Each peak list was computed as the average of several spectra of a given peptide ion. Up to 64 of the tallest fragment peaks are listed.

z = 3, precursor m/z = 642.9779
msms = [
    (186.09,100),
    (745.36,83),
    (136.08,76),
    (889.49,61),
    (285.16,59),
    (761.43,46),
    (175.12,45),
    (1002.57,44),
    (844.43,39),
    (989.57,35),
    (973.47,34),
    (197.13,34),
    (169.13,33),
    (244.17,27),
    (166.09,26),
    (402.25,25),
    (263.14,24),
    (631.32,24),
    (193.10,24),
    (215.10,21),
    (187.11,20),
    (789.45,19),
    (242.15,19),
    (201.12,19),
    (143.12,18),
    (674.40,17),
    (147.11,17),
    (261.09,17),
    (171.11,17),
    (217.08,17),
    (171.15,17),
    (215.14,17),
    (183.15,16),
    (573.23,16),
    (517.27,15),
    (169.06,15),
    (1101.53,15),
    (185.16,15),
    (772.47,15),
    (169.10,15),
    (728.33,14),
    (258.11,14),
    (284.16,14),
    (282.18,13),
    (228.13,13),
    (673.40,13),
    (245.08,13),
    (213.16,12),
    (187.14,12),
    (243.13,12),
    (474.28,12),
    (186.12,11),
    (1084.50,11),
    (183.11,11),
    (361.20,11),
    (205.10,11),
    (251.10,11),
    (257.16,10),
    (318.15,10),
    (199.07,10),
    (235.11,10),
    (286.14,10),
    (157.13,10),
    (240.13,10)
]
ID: VDYSTFLQEVNNDQVR
Probability: 0.99
Modified residues: none
From protein: ATP-dependent zinc metalloprotease FtsH (ftsH, P0AAI3)
Position in protein: 32-47
What each peak is:
175.12 → y1
402.25 → y3
517.27 → y4
631.32 → y5
745.36 → y6
844.43 → y7
973.47 → y8
1101.53 → y9
215.10 → b2
257.16 → y2-NH3
728.33 → y6-NH3
1084.50 → y9-NH3
187.11 → a2
136.08 → imm. Y

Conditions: The biological source of the sample is Escherichia coli. Fragmentation used: HCD.